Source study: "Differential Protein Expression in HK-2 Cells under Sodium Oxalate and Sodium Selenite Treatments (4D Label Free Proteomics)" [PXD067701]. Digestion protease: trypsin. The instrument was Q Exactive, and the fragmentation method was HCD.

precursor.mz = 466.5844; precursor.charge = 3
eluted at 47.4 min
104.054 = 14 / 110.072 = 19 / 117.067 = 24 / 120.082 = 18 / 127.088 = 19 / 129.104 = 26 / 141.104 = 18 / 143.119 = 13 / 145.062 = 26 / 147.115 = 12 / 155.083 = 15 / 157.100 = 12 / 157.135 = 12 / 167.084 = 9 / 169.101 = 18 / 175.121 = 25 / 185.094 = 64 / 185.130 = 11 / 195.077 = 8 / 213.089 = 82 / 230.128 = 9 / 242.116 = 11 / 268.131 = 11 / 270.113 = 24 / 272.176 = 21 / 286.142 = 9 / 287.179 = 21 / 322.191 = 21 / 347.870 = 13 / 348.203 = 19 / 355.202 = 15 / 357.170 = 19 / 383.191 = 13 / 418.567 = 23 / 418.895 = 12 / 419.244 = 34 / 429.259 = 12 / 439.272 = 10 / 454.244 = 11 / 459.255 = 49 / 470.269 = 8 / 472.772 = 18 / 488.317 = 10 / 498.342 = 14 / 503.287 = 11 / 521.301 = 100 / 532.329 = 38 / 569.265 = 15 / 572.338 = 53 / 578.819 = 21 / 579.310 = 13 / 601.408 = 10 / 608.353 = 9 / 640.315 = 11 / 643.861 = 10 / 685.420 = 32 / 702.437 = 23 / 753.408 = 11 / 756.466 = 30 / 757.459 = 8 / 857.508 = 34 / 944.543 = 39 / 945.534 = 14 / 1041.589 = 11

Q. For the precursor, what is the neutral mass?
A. 1396.731 Da, found by subtracting 1.00728 from the m/z and multiplying the difference by 3.

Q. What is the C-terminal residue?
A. R = arginine.

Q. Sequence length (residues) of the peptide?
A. Its length is 13 residues.

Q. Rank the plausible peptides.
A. SGPDPSTAILHFR 99%

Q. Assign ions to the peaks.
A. 110.072: immonium H, 117.067: a2, 120.082: immonium F, 127.088: internal GP-28, 145.062: b2, 155.083: internal GP, 157.100: internal PS-28, 157.135: internal AI-28, 167.084: internal PS-18, 175.121: y1, 185.094: internal PS, 185.130: internal AI, 213.089: internal PD, 230.128: y3(2+), 242.116: b3, 268.131: internal PST-18, 270.113: internal GPD, 286.142: internal PST, 322.191: y2, 418.567: y11(3+), 429.259: y7(2+), 459.255: y3, 470.269: internal PSTAI, 472.772: y8(2+), 521.301: y9(2+), 569.265: internal PDPSTA, 572.338: y4, 578.819: y10(2+), 685.420: y5, 756.466: y6, 857.508: y7, 944.543: y8, 1041.589: y9